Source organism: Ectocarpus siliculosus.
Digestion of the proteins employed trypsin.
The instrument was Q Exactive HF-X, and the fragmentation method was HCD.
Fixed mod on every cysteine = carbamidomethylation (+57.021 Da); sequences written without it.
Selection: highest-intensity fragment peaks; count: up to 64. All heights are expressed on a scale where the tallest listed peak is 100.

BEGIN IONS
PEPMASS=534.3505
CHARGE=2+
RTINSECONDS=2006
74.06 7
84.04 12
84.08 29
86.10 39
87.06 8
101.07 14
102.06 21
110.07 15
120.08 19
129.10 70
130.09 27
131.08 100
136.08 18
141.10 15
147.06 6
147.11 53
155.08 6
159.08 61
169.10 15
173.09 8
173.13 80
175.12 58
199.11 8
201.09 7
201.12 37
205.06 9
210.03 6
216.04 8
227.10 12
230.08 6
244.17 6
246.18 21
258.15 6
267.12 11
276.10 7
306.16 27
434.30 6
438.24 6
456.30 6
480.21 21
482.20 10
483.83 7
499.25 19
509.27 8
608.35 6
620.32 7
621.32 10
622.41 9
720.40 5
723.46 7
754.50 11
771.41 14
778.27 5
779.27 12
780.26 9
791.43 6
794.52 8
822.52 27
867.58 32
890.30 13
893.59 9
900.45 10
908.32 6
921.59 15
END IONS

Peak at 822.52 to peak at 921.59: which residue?
The gap is 99.07, which matches valine (V), residue mass 99.07.

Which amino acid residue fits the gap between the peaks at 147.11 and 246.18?
Observed 99.07, residue mass 99.07, matched to valine (V).

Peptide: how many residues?
Peptide length = 10 residues.

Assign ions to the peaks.
147.11 = y1 | 246.18 = y2 | 754.50 = y7 | 867.58 = y8 | 434.30 = y8^2 | 483.83 = y9^2 | 201.12 = b2 | 723.46 = b7 | 822.52 = b8 | 921.59 = b9 | 129.10 = y1-18 | 130.09 = y1-17 | 74.06 = a1 | 173.13 = a2 | 794.52 = a8 | 893.59 = a9 | 84.08 = K-17 immonium | 86.10 = L/I immonium

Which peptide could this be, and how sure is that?
TVLGRPVVVK
How sure: very strong

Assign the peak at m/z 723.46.
m/z 723.46 is labelled b7, which refers to the first 7 residues (TVLGRPV), charge 1+.

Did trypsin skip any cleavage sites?
It has none.